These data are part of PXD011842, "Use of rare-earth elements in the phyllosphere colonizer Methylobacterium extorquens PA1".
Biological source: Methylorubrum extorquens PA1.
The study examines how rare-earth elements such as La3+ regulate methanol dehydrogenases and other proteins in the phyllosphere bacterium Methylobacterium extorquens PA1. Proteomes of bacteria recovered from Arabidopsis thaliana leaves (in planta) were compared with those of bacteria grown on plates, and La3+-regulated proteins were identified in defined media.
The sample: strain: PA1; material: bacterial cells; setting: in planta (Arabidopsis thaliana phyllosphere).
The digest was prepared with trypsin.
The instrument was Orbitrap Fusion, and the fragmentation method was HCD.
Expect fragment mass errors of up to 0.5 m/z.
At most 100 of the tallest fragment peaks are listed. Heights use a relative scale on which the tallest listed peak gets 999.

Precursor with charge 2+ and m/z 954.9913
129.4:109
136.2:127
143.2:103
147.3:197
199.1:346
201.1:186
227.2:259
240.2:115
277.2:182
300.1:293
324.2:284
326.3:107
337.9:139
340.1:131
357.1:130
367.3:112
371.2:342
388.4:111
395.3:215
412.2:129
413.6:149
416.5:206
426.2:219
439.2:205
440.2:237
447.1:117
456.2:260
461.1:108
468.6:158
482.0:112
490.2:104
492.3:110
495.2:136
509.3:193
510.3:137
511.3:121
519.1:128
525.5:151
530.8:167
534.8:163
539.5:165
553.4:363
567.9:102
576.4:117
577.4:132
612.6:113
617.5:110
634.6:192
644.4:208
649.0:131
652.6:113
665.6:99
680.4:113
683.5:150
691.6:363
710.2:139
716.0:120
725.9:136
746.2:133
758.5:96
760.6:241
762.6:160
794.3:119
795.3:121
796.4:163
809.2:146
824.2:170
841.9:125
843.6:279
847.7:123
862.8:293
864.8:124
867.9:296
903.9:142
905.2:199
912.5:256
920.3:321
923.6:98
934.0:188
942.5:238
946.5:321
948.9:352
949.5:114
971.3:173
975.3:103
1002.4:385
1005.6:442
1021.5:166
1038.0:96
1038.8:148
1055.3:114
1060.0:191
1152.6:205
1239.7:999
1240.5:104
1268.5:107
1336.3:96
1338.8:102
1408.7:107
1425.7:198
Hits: {"ILADASVSFTDNC(+57.02)VVGIK": "99%"}
Mods: carbamidomethylation on C13; Theoretical neutral mass: 1907.9663 Da; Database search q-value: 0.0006; Protein match: Fumarate hydratase class II (fumC, A0AAX3W8Y6); Measured neutral mass: 1907.968 Da; Residues the ladder does not order: A3-A5, T10-V14, V15-I17
Labelled peaks: 1239.7 y11+ | 1005.6 y9+ | 553.4 b6-H2O+ | 199.1 a2+ | 227.2 b2+ | 395.3 b4-H2O+ | 416.5 y4+ | 1152.6 y10+ | 1425.7 y13+ | 147.3 y1+ | 1338.8 y12+